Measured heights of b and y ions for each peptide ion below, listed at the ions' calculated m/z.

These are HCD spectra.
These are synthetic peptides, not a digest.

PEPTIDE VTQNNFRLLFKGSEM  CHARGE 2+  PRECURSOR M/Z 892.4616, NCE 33
1583.800 -> I=30 [y13]
1455.741 -> I=34 [y12]
1361.769 -> I=33 [b11]
1233.674 -> I=100 [b10]
1227.655 -> I=27 [y10]
1086.605 -> I=100 [b9]
973.521 -> I=25 [b8]
860.437 -> I=74 [b7]
842.927 -> I=61 [y14(2+)]
792.404 -> I=38 [y13(2+)]
709.899 -> I=32 [b12(2+)]
698.318 -> I=48 [y6]
614.331 -> I=36 [y10(2+)]
551.249 -> I=78 [y5]
201.123 -> I=33 [b2]

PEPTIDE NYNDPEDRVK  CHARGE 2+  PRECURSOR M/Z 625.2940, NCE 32
1135.538 -> I=1 [y9]
1103.475 -> I=1 [b9]
1004.407 -> I=1 [b8]
972.474 -> I=37 [y8]
858.432 -> I=18 [y7]
848.306 -> I=1 [b7]
743.405 -> I=100 [y6]
646.352 -> I=3 [y5]
568.273 -> I=14 [y9(2+)]
552.241 -> I=1 [b9(2+)]
517.309 -> I=9 [y4]
507.183 -> I=10 [b4]
502.707 -> I=1 [b8(2+)]
486.741 -> I=9 [y8(2+)]
429.719 -> I=3 [y7(2+)]
402.282 -> I=11 [y3]
392.156 -> I=6 [b3]
372.206 -> I=16 [y6(2+)]
278.114 -> I=31 [b2]
246.181 -> I=1 [y2]
147.113 -> I=3 [y1]

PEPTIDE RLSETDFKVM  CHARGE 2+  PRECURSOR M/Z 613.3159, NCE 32
977.505 -> I=31 [b8]
849.410 -> I=72 [b7]
702.342 -> I=100 [b6]
587.315 -> I=4 [b5]
538.790 -> I=45 [b9(2+)]
524.290 -> I=4 [y4]
489.256 -> I=2 [b8(2+)]
486.267 -> I=5 [b4]
377.222 -> I=4 [y3]
357.224 -> I=2 [b3]
270.192 -> I=1 [b2]
249.127 -> I=10 [y2]
150.058 -> I=6 [y1]

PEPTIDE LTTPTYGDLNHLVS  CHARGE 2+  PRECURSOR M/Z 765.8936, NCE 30
1417.696 -> I=4 [y13]
1316.648 -> I=18 [y12]
1215.600 -> I=100 [y11]
1213.585 -> I=3 [b11]
1118.548 -> I=22 [y10]
1017.500 -> I=32 [y9]
854.437 -> I=38 [y8]
797.415 -> I=6 [y7]
682.388 -> I=11 [y6]
677.350 -> I=1 [b6]
663.838 -> I=3 [b12(2+)]
658.828 -> I=36 [y12(2+)]
608.304 -> I=91 [y11(2+)]
607.296 -> I=5 [b11(2+)]
569.304 -> I=9 [y5]
514.287 -> I=3 [b5]
509.254 -> I=4 [y9(2+)]
455.261 -> I=14 [y4]
318.202 -> I=2 [y3]
316.187 -> I=2 [b3]
215.139 -> I=29 [b2]
205.118 -> I=10 [y2]
106.050 -> I=1 [y1]

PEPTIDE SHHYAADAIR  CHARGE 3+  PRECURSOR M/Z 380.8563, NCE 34
616.341 -> I=27 [y6]
545.304 -> I=62 [y5]
474.267 -> I=71 [y4]
362.157 -> I=83 [b3]
359.240 -> I=74 [y3]
288.203 -> I=17 [y2]
225.098 -> I=63 [b2]
175.119 -> I=100 [y1]

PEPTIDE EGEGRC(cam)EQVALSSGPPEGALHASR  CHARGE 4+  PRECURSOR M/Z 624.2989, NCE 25
1229.558 -> I=2 [b11]
1116.474 -> I=8 [b10]
1091.559 -> I=1 [y11]
1045.437 -> I=4 [b9]
1034.538 -> I=2 [y10]
946.368 -> I=6 [b8]
937.485 -> I=12 [y9]
840.432 -> I=2 [y8]
818.310 -> I=2 [b7]
774.910 -> I=4 [y16(2+)]
727.027 -> I=1 [y21(3+)]
725.376 -> I=32 [y15(2+)]
689.857 -> I=48 [y14(2+)]
658.799 -> I=6 [b12(2+)]
654.368 -> I=1 [y6]
633.315 -> I=100 [y13(2+)]
615.283 -> I=32 [b11(2+)]
589.799 -> I=50 [y12(2+)]
583.331 -> I=2 [y5]
558.741 -> I=41 [b10(2+)]
546.283 -> I=46 [y11(2+)]
523.222 -> I=29 [b9(2+)]
517.773 -> I=64 [y10(2+)]
473.688 -> I=21 [b8(2+)]
470.247 -> I=7 [y4]
469.246 -> I=4 [y9(2+)]
422.546 -> I=3 [y13(3+)]
393.535 -> I=1 [y12(3+)]
364.525 -> I=1 [y11(3+)]
356.198 -> I=1 [y7(2+)]
345.517 -> I=4 [y10(3+)]
333.188 -> I=7 [y3]
316.114 -> I=1 [b3]
265.122 -> I=1 [b5(2+)]
262.151 -> I=3 [y2]
235.627 -> I=1 [y4(2+)]
187.071 -> I=2 [b2]
175.119 -> I=1 [y1]

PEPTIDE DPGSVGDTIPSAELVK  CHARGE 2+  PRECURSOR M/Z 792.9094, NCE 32
1372.732 -> I=6 [y14]
1339.638 -> I=1 [b14]
1315.710 -> I=6 [y13]
1228.678 -> I=17 [y12]
1226.554 -> I=2 [b13]
1129.610 -> I=56 [y11]
1097.511 -> I=1 [b12]
1072.589 -> I=10 [y10]
1026.474 -> I=1 [b11]
957.562 -> I=14 [y9]
856.514 -> I=11 [y8]
842.389 -> I=10 [b9]
743.430 -> I=100 [y7]
735.396 -> I=6 [y15(2+)]
729.305 -> I=8 [b8]
646.377 -> I=4 [y6]
628.257 -> I=6 [b7]
559.345 -> I=6 [y5]
513.230 -> I=14 [b6]
488.308 -> I=8 [y4]
456.209 -> I=14 [b5]
359.265 -> I=9 [y3]
357.140 -> I=42 [b4]
270.108 -> I=27 [b3]
246.181 -> I=8 [y2]
213.087 -> I=23 [b2]
147.113 -> I=9 [y1]

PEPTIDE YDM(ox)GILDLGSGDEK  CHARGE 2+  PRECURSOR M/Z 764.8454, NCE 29
1365.620 -> I=4 [y13]
1250.593 -> I=5 [y12]
1103.558 -> I=41 [y11]
1046.536 -> I=12 [y10]
937.434 -> I=1 [b8]
933.452 -> I=100 [y9]
824.349 -> I=3 [b7]
820.368 -> I=47 [y8]
709.323 -> I=3 [b6]
705.341 -> I=38 [y7]
683.314 -> I=1 [y13(2+)]
625.800 -> I=4 [y12(2+)]
596.238 -> I=11 [b5]
592.257 -> I=40 [y6]
535.236 -> I=12 [y5]
483.154 -> I=18 [b4]
448.204 -> I=8 [y4]
426.133 -> I=16 [b3]
391.182 -> I=3 [y3]
279.098 -> I=12 [b2]
276.155 -> I=14 [y2]
147.113 -> I=4 [y1]

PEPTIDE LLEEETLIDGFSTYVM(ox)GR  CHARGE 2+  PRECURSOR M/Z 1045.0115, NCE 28
1733.805 -> I=1 [y15]
1604.762 -> I=4 [y14]
1475.720 -> I=15 [y13]
1374.672 -> I=21 [y12]
1261.588 -> I=70 [y11]
1260.636 -> I=2 [b11]
1148.504 -> I=100 [y10]
1056.546 -> I=6 [b9]
1033.477 -> I=52 [y9]
976.456 -> I=12 [y8]
941.519 -> I=14 [b8]
931.927 -> I=1 [y16(2+)]
867.406 -> I=1 [y15(2+)]
829.387 -> I=40 [y7]
828.435 -> I=33 [b7]
742.355 -> I=14 [y6]
715.351 -> I=29 [b6]
641.308 -> I=13 [y5]
614.303 -> I=11 [b5]
485.261 -> I=12 [b4]
478.244 -> I=13 [y4]
379.176 -> I=19 [y3]
356.218 -> I=8 [b3]
232.140 -> I=11 [y2]
227.175 -> I=13 [b2]
175.119 -> I=2 [y1]

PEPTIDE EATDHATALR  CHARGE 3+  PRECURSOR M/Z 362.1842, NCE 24
783.411 -> I=2 [y7]
668.384 -> I=7 [y6]
531.325 -> I=41 [y5]
478.251 -> I=20 [y9(2+)]
460.288 -> I=35 [y4]
442.733 -> I=100 [y8(2+)]
392.209 -> I=54 [y7(2+)]
359.240 -> I=36 [y3]
334.696 -> I=59 [y6(2+)]
288.203 -> I=18 [y2]
266.166 -> I=1 [y5(2+)]
230.648 -> I=1 [y4(2+)]
201.087 -> I=2 [b2]
180.124 -> I=2 [y3(2+)]
175.119 -> I=12 [y1]
144.605 -> I=1 [y2(2+)]

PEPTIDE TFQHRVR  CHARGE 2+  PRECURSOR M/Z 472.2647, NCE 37
769.410 -> I=7 [b6]
695.406 -> I=17 [y5]
670.342 -> I=29 [b5]
567.347 -> I=19 [y4]
514.241 -> I=7 [b4]
430.288 -> I=10 [y3]
421.741 -> I=33 [y6(2+)]
377.182 -> I=2 [b3]
348.207 -> I=20 [y5(2+)]
335.675 -> I=2 [b5(2+)]
284.177 -> I=23 [y4(2+)]
274.187 -> I=29 [y2]
249.123 -> I=27 [b2]
175.119 -> I=100 [y1]

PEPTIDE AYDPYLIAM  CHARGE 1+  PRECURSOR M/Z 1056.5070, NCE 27
907.456 -> I=23 [b8]
836.419 -> I=74 [b7]
723.335 -> I=100 [b6]
707.380 -> I=18 [y6]
610.251 -> I=22 [b5]
447.264 -> I=3 [y4]
447.187 -> I=11 [b4]
350.135 -> I=9 [b3]
235.108 -> I=1 [b2]
221.095 -> I=3 [y2]

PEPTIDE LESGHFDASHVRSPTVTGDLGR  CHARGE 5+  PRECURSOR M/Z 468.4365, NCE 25
860.924 -> I=3 [b16(2+)]
811.390 -> I=32 [b15(2+)]
786.342 -> I=3 [b7]
717.389 -> I=3 [y7]
671.315 -> I=2 [b6]
668.823 -> I=2 [b12(2+)]
665.317 -> I=8 [b19(3+)]
629.349 -> I=3 [y12(2+)]
618.321 -> I=58 [y6]
607.967 -> I=3 [b17(3+)]
605.643 -> I=3 [y17(3+)]
579.815 -> I=2 [y11(2+)]
574.285 -> I=14 [b16(3+)]
556.620 -> I=1 [y16(3+)]
541.262 -> I=92 [b15(3+)]
524.246 -> I=2 [b5]
518.278 -> I=25 [y15(3+)]
517.273 -> I=100 [y5]
507.580 -> I=3 [b14(3+)]
475.229 -> I=1 [b13(3+)]
460.251 -> I=36 [y4]
446.218 -> I=2 [b12(3+)]
409.722 -> I=1 [y8(2+)]
359.198 -> I=1 [y7(2+)]
345.224 -> I=49 [y3]
336.161 -> I=1 [b6(2+)]
309.664 -> I=30 [y6(2+)]
262.627 -> I=2 [b5(2+)]
259.140 -> I=3 [y5(2+)]
243.134 -> I=22 [b2]
232.140 -> I=27 [y2]
230.629 -> I=2 [y4(2+)]
175.119 -> I=5 [y1]
173.116 -> I=3 [y3(2+)]